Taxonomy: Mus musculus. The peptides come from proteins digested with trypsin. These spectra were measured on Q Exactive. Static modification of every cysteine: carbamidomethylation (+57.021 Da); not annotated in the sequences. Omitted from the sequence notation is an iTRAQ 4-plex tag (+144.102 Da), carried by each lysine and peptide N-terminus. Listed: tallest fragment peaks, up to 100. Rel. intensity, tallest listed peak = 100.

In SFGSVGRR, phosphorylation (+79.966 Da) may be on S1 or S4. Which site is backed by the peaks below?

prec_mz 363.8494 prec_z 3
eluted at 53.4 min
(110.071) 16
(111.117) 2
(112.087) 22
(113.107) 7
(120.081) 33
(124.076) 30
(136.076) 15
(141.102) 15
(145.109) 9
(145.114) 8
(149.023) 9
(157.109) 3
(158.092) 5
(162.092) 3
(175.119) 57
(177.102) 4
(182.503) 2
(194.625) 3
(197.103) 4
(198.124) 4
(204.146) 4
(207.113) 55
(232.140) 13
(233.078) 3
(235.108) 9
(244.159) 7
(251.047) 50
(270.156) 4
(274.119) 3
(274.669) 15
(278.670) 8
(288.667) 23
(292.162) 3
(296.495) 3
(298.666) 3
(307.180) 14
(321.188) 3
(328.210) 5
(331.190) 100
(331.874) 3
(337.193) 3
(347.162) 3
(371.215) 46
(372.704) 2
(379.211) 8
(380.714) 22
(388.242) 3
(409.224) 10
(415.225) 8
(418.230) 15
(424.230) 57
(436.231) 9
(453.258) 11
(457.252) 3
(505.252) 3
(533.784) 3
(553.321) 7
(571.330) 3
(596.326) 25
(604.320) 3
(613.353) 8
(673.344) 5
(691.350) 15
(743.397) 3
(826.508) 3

Looking at b(1) at 232.140, b(2) at 379.211 and b(3) at 436.231, the match is with S4, not with S1. SFGS(ph)VGRR, modified at S4.

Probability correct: 99%
Peaks accounted for:
112.087	immonium R-NH3
120.081	immonium F
145.109	tag ion
157.109	y(1)-H2O
158.092	y(1)-NH3
175.119	y(1)
194.625	y(3)++
204.146	a(1)
232.140	b(1)
244.159	y(4)++
278.670	y(5)-H3PO4++
307.180	y(6)-H3PO4++
331.190	parent-H3PO4+++
347.162	y(6)-H2O++
371.215	y(3)-NH3
379.211	b(2)
380.714	y(7)-H3PO4++
388.242	y(3)
409.224	b(7)-H3PO4++
436.231	b(3)
505.252	b(4)-H3PO4
604.320	b(5)-H3PO4
613.353	y(6)-H3PO4